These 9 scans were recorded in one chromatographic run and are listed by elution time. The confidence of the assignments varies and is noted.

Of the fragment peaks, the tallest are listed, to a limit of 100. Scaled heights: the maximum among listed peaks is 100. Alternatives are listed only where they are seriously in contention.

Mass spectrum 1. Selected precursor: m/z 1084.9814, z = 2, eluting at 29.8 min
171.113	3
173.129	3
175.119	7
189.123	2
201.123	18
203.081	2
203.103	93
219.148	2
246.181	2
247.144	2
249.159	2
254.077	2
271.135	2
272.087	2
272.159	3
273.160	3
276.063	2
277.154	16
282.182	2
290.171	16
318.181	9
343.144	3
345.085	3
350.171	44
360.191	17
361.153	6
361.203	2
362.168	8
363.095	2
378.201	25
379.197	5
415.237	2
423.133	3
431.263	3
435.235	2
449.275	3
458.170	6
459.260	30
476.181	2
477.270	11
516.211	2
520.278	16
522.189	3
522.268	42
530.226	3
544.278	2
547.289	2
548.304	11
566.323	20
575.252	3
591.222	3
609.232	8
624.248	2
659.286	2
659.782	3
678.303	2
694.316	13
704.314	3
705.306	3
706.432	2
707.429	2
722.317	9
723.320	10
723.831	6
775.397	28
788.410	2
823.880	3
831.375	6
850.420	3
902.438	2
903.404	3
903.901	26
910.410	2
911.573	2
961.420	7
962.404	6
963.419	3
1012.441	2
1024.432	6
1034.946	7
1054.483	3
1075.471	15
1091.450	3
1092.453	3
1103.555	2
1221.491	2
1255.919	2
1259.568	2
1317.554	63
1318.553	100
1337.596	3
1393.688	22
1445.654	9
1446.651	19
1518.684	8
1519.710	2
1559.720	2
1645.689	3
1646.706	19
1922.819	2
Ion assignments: 175.12 y1+ +R | 435.24 y3+ +PY | 522.27 y4+ +S | 694.32 y6+ +GD | 831.38 y7+ +H | 962.40 y8+ +M | 1091.45 y9+ +E | 1317.55 y11+ +PE | 659.29 y11++ | 1445.65 y12+ +K | 723.32 y12++ | 903.40 y15++ +C(cam)SL | 247.14 b2+ +VF | 362.17 b3+ +D | 609.23 b5+ +C(cam)S | 722.32 b6+ +L | 850.42 b7+ +K | 1645.69 b14+ | 591.22 b5-H2O+ | 704.31 b6-H2O+ | 659.78 b11-H2O++ | 219.15 a2+ | 1075.47 precursor-NH3++ | 343.14 int(C(cam)SL-H2O) | 345.09 int(DC(cam)S-H2O) | 361.15 int(C(cam)SL) | 363.10 int(DC(cam)S) | 423.13 int(FDC(cam)) | 476.18 int(DC(cam)SL) | 624.25 int(PEEMH) | 903.90 y15++ M+1 | 1092.45 y9+ M+1 | 1318.55 y11+ M+1 | 1446.65 y12+ M+1 | 1646.71 b14+ M+1
Proposed sequence: VFDC(cam)SLKPEEMHGDSPYR as its M+2 isotope, probability 99%
PTMs: carbamidomethylation on C4
Calculated mass: 2165.9510 Da
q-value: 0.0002

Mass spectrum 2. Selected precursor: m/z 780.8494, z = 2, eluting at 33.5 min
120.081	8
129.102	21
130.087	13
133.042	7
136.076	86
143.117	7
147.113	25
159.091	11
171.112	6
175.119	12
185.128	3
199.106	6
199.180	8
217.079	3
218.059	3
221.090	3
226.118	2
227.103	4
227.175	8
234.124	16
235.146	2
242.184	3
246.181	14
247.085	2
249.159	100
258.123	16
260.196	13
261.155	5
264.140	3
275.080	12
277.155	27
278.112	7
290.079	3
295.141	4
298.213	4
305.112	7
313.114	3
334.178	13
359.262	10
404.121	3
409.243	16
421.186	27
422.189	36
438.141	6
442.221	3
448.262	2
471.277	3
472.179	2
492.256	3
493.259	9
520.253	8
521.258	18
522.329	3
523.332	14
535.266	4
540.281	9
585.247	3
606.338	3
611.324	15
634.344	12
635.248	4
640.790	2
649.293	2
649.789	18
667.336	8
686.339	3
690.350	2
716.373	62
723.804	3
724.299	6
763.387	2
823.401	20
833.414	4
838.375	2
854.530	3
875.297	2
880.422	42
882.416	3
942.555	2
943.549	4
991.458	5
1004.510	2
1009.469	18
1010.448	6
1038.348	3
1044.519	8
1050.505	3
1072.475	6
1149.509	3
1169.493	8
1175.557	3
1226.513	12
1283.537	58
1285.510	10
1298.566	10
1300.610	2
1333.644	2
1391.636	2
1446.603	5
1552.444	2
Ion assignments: 147.11 y1+ +K | 246.18 y2+ +V | 409.24 y3+ +Y | 540.28 y4+ +M | 611.32 y5+ +A | 823.40 y7+ +PD | 880.42 y8+ +G | 1009.47 y9+ +E | 1169.49 y10+ +C(cam) | 585.25 y10++ | 1226.51 y11+ +G | 1283.54 y12+ +G | 1446.60 y13+ +Y | 723.80 y13++ | 277.16 b2+ +IY | 334.18 b3+ +G | 129.10 y1-H2O+ | 130.09 y1-NH3+ | 991.46 y9-H2O+ | 249.16 a2+ | 218.06 int(GC(cam)) | 221.09 int(YG) | 275.08 int(GGC(cam)) | 278.11 int(YGG) | 290.08 int(C(cam)E) | 404.12 int(GGC(cam)E) | 438.14 int(YGGC(cam)) | 133.04 Imm-C(cam) | 136.08 Imm-Y
Proposed sequence: IYGGC(cam)EGPDAMYVK as its M+1 isotope, probability 99%
PTMs: carbamidomethylation on C5
Calculated mass: 1558.6796 Da
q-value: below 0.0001

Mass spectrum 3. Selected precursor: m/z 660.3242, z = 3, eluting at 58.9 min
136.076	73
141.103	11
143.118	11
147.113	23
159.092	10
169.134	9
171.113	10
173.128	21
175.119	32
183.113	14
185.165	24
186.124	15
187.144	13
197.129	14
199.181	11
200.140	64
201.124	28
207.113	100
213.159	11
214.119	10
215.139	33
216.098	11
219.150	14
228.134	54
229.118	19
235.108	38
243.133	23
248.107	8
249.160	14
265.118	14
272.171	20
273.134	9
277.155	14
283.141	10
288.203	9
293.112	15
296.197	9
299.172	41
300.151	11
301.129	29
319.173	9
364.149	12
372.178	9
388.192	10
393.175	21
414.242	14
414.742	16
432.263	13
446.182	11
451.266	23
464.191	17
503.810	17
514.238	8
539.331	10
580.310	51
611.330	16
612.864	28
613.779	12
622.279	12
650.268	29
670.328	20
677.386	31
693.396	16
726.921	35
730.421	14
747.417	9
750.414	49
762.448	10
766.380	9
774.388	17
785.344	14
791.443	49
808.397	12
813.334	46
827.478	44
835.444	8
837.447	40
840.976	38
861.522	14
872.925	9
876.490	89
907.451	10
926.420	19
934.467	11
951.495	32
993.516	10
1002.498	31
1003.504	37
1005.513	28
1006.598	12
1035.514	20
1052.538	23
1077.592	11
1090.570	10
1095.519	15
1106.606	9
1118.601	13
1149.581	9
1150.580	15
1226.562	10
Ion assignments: 175.12 y1+ +R | 288.20 y2+ +L | 451.27 y3+ +Y | 580.31 y4+ +E | 693.40 y5+ +I | 750.41 y6+ +G | 837.45 y7+ +S | 951.50 y8+ +N | 1052.54 y9+ +T | 301.13 b2+ +HY | 464.19 b3+ +Y | 650.27 b4+ +W | 813.33 b5+ +Y | 926.42 b6+ +L | 514.24 b7++ +T | 934.47 y8-NH3+ | 1035.51 y9-NH3+ | 446.18 b3-H2O+ | 273.13 a2+ | 622.28 a4+ | 785.34 a5+ | 136.08 Imm-Y | 159.09 Imm-W
Proposed sequence: HYYWYLTNSGIEYLR as its M+1 isotope, probability 99%
PTMs: none
Calculated mass: 1976.9421 Da
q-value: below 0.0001

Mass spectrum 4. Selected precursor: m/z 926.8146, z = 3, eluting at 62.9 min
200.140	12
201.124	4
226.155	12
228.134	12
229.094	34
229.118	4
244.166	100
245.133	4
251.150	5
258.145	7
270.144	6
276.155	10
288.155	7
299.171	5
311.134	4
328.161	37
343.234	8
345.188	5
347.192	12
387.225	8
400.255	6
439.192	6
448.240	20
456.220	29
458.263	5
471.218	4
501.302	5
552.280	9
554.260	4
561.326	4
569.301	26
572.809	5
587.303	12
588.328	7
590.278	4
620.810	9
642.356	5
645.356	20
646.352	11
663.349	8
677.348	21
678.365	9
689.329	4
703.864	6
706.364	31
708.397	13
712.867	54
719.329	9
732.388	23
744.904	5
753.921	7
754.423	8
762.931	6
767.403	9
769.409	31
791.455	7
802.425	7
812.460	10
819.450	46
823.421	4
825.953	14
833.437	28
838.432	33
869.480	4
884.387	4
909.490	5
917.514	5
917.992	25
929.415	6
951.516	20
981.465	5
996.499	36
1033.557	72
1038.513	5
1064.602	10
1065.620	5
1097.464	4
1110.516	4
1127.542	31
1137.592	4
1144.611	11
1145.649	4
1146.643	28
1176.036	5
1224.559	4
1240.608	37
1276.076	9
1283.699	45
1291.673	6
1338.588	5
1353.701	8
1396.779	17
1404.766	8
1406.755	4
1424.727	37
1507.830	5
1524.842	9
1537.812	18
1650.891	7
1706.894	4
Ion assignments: 244.17 y2+ +PK | 343.23 y3+ +V | 400.26 y4+ +G | 501.30 y5+ +T | 645.36 y7+ +GS | 732.39 y8+ +S | 833.44 y9+ +T | 996.50 y10+ +Y | 1127.54 y11+ +M | 288.16 b3+ +SSI | 387.23 b4+ +V | 458.26 b5+ +A | 587.30 b6+ +E | 1240.61 b12+ | 620.81 b12++ | 1353.70 b13+ +I | 677.35 b13++ | 1424.73 b14+ +A | 712.87 b14++ | 1537.81 b15+ +I | 769.41 b15++ | 1650.89 b16+ +I | 825.95 b16++ | 226.16 y2-H2O+ | 1110.52 y11-NH3+ | 270.14 b3-H2O+ | 703.86 b14-H2O++ | 201.12 int(SI) | 229.12 int(DI) | 245.13 int(IM) | 258.15 int(TGV)
Proposed sequence: SSIVAEPPKTDDIAIIMYTSGSTGVPK as its M+1 isotope, probability 99%
PTMs: none
Calculated mass: 2776.4205 Da
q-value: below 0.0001

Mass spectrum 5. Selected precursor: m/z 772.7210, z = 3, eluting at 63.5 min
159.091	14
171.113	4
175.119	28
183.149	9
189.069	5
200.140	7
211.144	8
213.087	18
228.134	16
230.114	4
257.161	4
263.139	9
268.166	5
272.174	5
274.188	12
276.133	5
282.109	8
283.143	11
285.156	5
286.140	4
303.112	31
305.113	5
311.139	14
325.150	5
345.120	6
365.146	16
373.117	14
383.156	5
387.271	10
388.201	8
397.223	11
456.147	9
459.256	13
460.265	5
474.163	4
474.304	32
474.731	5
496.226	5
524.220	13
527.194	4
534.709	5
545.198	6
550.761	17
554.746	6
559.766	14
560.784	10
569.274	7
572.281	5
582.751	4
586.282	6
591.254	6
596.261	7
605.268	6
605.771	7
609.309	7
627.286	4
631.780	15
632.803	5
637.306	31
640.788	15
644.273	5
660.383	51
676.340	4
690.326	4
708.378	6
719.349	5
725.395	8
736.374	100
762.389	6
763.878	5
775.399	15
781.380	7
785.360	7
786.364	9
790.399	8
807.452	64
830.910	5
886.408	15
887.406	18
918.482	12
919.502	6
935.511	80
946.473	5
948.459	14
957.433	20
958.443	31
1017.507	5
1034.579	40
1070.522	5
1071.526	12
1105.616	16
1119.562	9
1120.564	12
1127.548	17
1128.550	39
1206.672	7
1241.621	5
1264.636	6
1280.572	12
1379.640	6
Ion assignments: 175.12 y1+ +R | 274.19 y2+ +V | 387.27 y3+ +L | 474.30 y4+ +S | 660.38 y5+ +W | 807.45 y6+ +F | 935.51 y7+ +Q | 1034.58 y8+ +V | 1105.62 y9+ +A | 1206.67 y10+ +T | 524.22 b5+ | 637.31 b6+ +I | 736.37 b7+ +V | 948.46 b9+ +PD | 474.73 b9++ | 554.75 b10++ +C(cam) | 605.27 b11++ +T | 1280.57 b12+ +A | 640.79 b12++ | 1379.64 b13+ +V | 690.33 b13++ | 1070.52 b19++ | 257.16 y2-NH3+ | 918.48 y7-NH3+ | 459.26 y7-H2O++ | 781.38 y13-NH3++ | 830.91 y14-NH3++ | 719.35 b7-NH3+ | 596.26 b11-H2O++ | 631.78 b12-H2O++ | 496.23 a5+ | 609.31 a6+ | 708.38 a7+ | 171.11 int(AV) | 200.14 int(VQ-CO) | 213.09 int(PD) | 228.13 int(VQ) | 276.13 int(QF) | 373.12 int(PDC(cam)) | 474.16 int(PDC(cam)T) | 644.27 int(PDC(cam)TAV) | 159.09 Imm-W | 605.77 b11++ M+1
Proposed sequence: SGNQHIVPDC(cam)TAVQFWSLVR as its M+2 isotope, probability 99%
PTMs: carbamidomethylation on C10
Calculated mass: 2313.1324 Da
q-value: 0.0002

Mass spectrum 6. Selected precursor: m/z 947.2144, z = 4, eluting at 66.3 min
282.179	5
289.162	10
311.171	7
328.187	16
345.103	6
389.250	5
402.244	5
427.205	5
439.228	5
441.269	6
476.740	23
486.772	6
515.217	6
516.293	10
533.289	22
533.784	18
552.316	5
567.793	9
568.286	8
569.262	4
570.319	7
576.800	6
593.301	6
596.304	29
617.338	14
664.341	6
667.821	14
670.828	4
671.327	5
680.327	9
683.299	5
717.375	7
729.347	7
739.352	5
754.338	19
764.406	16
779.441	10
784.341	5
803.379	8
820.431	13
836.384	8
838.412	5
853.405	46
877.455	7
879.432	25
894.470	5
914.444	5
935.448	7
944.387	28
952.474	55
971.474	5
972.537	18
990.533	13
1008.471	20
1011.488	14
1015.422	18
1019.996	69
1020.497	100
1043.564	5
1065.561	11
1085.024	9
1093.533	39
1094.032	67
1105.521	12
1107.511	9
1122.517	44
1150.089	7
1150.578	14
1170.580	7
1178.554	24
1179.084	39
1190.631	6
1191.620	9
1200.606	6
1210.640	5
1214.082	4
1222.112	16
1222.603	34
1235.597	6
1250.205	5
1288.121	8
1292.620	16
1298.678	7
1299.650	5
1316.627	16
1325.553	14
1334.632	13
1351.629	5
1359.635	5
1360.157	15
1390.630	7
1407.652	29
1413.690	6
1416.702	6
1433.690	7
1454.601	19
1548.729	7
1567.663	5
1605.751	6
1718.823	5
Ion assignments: 389.25 y3+ +NKK | 552.32 y4+ +Y | 779.44 y6+ +NL | 894.47 y7+ +D | 1298.68 y10+ +EFK | 1413.69 y11+ +D | 914.44 y15++ | 971.47 y16++ +N | 1020.00 y17++ +P | 680.33 y17+++ | 1093.53 y18++ +F | 729.35 y18+++ | 1150.09 y19++ +I | 1222.11 y21++ +SG | 1359.64 y24++ +SGM | 311.17 b3+ +NPV | 439.23 b4+ +Q | 683.30 b6+ +ED | 754.34 b7+ +A | 853.41 b8+ +V | 952.47 b9+ +V | 1065.56 b10+ +I | 877.46 y7-NH3+ | 576.80 y9-NH3++ | 1011.49 y17-NH3++ | 1085.02 y18-NH3++ | 1407.65 y25-NH3++ | 836.38 b8-NH3+ | 935.45 b9-NH3+ | 1191.62 b12-H2O+ | 1020.50 y17++ M+1 | 1094.03 y18++ M+1 | 1222.60 y21++ M+1
Proposed sequence: NPVQEDAVVISGMSGIFPNSNNVDEFKDNLYNKK as its M+3 isotope, probability 50%; or NPVQEDAVVISGMSGIFPN(deam)SNNVDEFKDNLYNKK as its M+2 isotope, probability 40%; or NPVQEDAVVISGMSGIFPNSN(deam)NVDEFKDNLYNKK as its M+2 isotope, probability 5%
A deamidated peptide is hard to tell from a heavier isotope of the unmodified one.

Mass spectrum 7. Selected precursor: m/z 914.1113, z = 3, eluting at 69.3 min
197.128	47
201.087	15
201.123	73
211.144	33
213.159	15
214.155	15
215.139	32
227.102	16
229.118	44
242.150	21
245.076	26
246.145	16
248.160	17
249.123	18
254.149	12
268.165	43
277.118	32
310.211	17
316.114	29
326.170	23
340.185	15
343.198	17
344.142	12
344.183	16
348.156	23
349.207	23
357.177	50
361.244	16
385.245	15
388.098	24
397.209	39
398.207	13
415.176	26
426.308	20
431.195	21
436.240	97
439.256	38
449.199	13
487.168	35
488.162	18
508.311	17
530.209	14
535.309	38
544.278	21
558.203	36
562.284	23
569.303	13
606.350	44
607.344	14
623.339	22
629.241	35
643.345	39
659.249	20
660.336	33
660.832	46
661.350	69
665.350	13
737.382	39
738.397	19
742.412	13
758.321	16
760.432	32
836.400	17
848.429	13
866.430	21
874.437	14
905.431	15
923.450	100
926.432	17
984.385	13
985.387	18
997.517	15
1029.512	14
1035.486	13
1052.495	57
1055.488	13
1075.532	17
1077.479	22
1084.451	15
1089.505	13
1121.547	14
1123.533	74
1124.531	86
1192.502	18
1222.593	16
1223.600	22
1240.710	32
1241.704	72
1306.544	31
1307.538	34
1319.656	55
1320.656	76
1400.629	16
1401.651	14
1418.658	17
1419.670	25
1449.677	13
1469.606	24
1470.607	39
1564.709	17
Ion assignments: 248.16 y2+ +TK | 349.21 y3+ +T | 436.24 y4+ +S | 535.31 y5+ +V | 606.35 y6+ +A | 737.38 y7+ +M | 866.43 y8+ +E | 923.45 y9+ +G | 1052.50 y10+ +E | 1123.53 y11+ +A | 1222.59 y12+ +V | 1319.66 y13+ +P | 660.34 y13++ | 277.12 b2+ +FE | 348.16 b3+ +A | 449.20 b4+ +T | 562.28 b5+ +L | 661.35 b6+ +V | 760.43 b7+ +V | 1075.53 b10+ +GEE | 1418.66 b13+ +VDE | 848.43 y8-H2O+ | 905.43 y9-H2O+ | 1035.49 y10-NH3+ | 431.20 b4-H2O+ | 544.28 b5-H2O+ | 643.35 b6-H2O+ | 742.41 b7-H2O+ | 249.12 a2+ | 268.17 int(PVA) | 316.11 int(GEE) | 326.17 int(EPV) | 344.14 int(EVD) | 357.18 int(VAEG) | 385.25 int(ATLV) | 397.21 int(EPVA) | 660.83 y13++ M+1 | 1124.53 y11+ M+1 | 1223.60 y12+ M+1 | 1320.66 y13+ M+1 | 1419.67 b13+ M+1
Proposed sequence: FEATLVVGEEVDEPVAEGEMAVSTTK as its M+3 isotope, probability 99%
PTMs: none
Calculated mass: 2736.3052 Da
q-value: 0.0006

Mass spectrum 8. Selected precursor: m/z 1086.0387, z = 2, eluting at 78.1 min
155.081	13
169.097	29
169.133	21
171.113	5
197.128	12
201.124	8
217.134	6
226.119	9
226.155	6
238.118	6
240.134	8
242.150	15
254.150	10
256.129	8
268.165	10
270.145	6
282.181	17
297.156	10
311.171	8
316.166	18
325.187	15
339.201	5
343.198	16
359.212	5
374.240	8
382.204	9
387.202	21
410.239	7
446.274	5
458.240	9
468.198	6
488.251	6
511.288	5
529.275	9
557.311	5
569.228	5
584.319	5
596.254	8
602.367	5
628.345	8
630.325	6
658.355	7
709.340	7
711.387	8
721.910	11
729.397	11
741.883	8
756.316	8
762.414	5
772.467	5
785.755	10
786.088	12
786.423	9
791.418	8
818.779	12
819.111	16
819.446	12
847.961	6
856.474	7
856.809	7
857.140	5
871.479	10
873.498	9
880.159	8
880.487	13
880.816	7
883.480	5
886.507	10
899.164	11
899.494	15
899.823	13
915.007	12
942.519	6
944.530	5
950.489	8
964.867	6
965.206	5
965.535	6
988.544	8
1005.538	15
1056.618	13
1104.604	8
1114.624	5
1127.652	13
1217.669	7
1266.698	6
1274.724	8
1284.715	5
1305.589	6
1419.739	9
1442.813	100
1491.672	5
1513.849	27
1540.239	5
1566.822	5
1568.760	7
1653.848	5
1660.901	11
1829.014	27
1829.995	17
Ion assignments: 374.24 y3+ +NLK | 1005.54 y8+ | 1104.60 y9+ +V | 1419.74 y12+ +SDL | 1566.82 y13+ +F | 1653.85 y14+ +S | 256.13 b3+ +TGP | 238.12 b3-H2O+
Proposed sequence: TGPFN(deam)SFSDLVFQNEINLK, probability 75%; or TGPFNSFSDLVFQNEINLK as its M+1 isotope, probability 15%
A deamidated peptide is hard to tell from a heavier isotope of the unmodified one.

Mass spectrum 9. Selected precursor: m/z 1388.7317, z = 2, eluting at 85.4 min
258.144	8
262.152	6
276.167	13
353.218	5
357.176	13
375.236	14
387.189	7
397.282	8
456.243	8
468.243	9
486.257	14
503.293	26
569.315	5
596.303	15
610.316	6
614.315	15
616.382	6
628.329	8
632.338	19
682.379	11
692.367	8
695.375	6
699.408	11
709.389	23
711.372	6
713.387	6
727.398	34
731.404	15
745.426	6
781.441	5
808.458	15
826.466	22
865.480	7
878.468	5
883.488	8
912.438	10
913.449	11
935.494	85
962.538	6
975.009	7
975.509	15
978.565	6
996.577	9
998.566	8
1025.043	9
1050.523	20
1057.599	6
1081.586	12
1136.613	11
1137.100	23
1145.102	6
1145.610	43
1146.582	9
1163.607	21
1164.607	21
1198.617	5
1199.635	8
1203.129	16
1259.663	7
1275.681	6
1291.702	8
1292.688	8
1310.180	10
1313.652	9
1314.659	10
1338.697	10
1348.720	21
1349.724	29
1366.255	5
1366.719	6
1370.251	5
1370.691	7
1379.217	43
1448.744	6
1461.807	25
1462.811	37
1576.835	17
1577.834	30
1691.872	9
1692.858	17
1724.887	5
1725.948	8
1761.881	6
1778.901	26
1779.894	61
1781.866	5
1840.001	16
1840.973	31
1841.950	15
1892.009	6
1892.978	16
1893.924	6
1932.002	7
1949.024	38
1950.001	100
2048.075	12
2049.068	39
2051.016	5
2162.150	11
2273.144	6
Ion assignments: 276.17 y2+ +TR | 375.24 y3+ +V | 503.29 y4+ +Q | 632.34 y5+ +E | 731.40 y6+ +V | 878.47 y7+ +F | 935.49 y8+ +G | 1050.52 y9+ +D | 1163.61 y10+ +L | 1291.70 y11+ +K | 1348.72 y12+ +G | 1461.81 y13+ +L | 1576.84 y14+ +D | 1691.87 y15+ +D | 1778.90 y16+ +S | 975.01 y18++ +GL | 2048.08 y19+ +V | 1145.10 y21++ +QL | 258.14 b3+ +VGT | 486.26 b5+ +LD | 614.32 b6+ +Q | 727.40 b7+ +L | 826.47 b8+ +V | 883.49 b9+ +G | 996.58 b10+ +L | 1198.62 b12+ +SD | 1313.65 b13+ +D | 713.39 y6-H2O+ | 1145.61 y10-H2O+ | 1146.58 y10-NH3+ | 1761.88 y16-NH3+ | 353.22 b4-H2O+ | 468.24 b5-H2O+ | 596.30 b6-H2O+ | 709.39 b7-H2O+ | 808.46 b8-H2O+ | 865.48 b9-H2O+ | 978.57 b10-H2O+ | 699.41 a7+ | 1379.22 precursor-NH3++ | 357.18 int(LDQ) | 387.19 int(GTLD) | 456.24 int(DQLV) | 975.51 y18++ M+1 | 1164.61 y10+ M+1 | 1314.66 b13+ M+1 | 1349.72 y12+ M+1 | 1462.81 y13+ M+1 | 1577.83 y14+ M+1 | 1779.89 y16+ M+1 | 2049.07 y19+ M+1
Proposed sequence: VGTLDQLVGLSDDLGKLDGFVEQVTR as its M+2 isotope, probability 99%
PTMs: none
Calculated mass: 2773.4498 Da
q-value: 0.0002

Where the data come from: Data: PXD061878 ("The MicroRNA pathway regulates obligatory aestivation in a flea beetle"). Biological source: Psylliodes chrysocephalus. The study asks whether the microRNA pathway regulates obligatory summer dormancy (aestivation) in the cabbage stem flea beetle. Female adults fed dsRNA against Dicer-1 and Drosha, or control dsRNA against GFP, were sampled before aestivation (5 days) and during aestivation (15 days), with controls also at 30 days. Whole-body proteomes were compared by label-free quantification. Sample details: material: whole body, adult females (pool of 4). The digestion used trypsin. Setup: Q Exactive, HCD.